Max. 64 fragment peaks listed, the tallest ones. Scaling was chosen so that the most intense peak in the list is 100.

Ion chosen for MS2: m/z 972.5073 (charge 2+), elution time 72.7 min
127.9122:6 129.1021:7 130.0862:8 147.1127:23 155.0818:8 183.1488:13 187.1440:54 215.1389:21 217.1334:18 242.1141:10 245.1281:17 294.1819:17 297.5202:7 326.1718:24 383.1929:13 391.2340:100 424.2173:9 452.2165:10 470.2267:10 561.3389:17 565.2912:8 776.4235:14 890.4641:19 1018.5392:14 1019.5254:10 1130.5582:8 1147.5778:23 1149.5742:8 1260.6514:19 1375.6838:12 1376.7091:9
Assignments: 147.1127 (y1+), 294.1819 (y2+), 391.2340 (y3+), 561.3389 (y5+), 776.4235 (y7+), 890.4641 (y8+), 1018.5392 (y9+), 1147.5778 (y10+), 1260.6514 (y11+), 1375.6838 (y12+), 215.1389 (b2+), 129.1021 (y1-H2O+), 130.0862 (y1-NH3+), 1130.5582 (y10-NH3+), 565.2912 (y10-H2O++), 187.1440 (a2+), 155.0818 (GP internal), 217.1334 (PF-CO internal), 242.1141 (SGP internal), 245.1281 (PF internal), 326.1718 (PLD internal), 383.1929 (GPLD internal)
Peptide matches:
1. TLSGPLDLEQNSQGLPFK (99%)
Modified residues: none; Monoisotopic mass: 1943.0000 Da; Precursor error: +0.0 ppm; Share of listed intensity explained: 85%; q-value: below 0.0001; Species: Homo sapiens; Observed mass: 1943.000 Da; Residues the ladder does not order: T1-L2, S3-L6, S12-Q13, G14-L15

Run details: The sample was taken from Homo sapiens. Sample details: material: subcutaneous abdominal adipose tissue; clinical group: morbid obesity; time: baseline (at surgery). Peptides were generated by digestion with trypsin. These are HCD spectra acquired on Q Exactive HF.